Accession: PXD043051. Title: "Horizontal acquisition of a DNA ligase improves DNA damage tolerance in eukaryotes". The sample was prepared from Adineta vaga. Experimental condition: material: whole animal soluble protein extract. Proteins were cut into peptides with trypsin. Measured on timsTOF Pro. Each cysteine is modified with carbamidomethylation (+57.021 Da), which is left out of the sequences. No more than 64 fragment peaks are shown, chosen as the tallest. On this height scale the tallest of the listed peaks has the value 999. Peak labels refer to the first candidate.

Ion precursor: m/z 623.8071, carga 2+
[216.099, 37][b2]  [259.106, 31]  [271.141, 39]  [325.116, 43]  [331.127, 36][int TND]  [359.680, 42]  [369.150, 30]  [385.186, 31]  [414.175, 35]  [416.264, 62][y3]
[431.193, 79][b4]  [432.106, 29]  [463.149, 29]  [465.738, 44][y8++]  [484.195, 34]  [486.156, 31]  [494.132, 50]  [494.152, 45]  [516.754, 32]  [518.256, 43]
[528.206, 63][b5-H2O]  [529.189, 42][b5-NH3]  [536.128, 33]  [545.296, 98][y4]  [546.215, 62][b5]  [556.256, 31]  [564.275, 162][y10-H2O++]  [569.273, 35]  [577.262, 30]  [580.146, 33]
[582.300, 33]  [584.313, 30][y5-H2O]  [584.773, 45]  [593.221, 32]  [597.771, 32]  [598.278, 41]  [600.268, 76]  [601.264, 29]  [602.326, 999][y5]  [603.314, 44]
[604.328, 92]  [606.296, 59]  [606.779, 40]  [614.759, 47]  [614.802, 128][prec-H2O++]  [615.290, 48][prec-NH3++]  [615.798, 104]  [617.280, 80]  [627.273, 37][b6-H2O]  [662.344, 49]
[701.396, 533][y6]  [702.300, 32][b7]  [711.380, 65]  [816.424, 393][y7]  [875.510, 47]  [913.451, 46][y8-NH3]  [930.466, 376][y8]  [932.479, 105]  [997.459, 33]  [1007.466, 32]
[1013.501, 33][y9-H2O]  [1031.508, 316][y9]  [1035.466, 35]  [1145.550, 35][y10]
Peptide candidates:
1. TNTNDVGEQLR [99%]
Modifications: none
Molecular formula: C49H83N17O21
Theoretical neutral mass: 1245.5949 Da
Precursor mass error: +3.8 ppm
Intensity explained: 67%
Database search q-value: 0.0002
Residues whose order the peaks leave open: Q9-R11